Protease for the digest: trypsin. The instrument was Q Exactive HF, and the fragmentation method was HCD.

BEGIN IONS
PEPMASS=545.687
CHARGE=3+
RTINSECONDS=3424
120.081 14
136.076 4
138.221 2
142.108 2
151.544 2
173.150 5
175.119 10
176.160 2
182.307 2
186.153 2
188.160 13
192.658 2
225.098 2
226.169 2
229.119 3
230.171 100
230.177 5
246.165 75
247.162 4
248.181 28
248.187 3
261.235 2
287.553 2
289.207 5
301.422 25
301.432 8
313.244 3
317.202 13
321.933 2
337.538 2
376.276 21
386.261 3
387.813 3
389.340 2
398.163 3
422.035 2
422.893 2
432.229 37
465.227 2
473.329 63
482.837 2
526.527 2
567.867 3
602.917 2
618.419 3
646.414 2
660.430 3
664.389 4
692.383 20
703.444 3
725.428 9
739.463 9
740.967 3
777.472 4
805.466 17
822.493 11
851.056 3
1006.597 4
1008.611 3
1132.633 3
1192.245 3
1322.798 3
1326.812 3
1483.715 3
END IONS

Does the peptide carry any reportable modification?
Yes, the peptide carries a TMT 6/10/11-plex tag on the N-terminus, a TMT 6/10/11-plex tag on K6 and a TMT 6/10/11-plex tag on K8.

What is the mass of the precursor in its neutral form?
Using (m/z − 1.00728) × 3, the mass is 1634.039 Da.

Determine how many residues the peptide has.
8 residues.

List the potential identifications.
[TMT6plex]-SDLFLK[TMT6plex]PK[TMT6plex]
Confidence: 99%
Other contenders: n/a

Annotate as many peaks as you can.
376.276  y1
473.329  y2
317.202  b1
432.229  b2
692.383  b4
805.466  b5
289.207  a1
664.389  a4
777.472  a5
618.419  int FLK[TMT6plex]
120.081  imm F
230.171  tag ion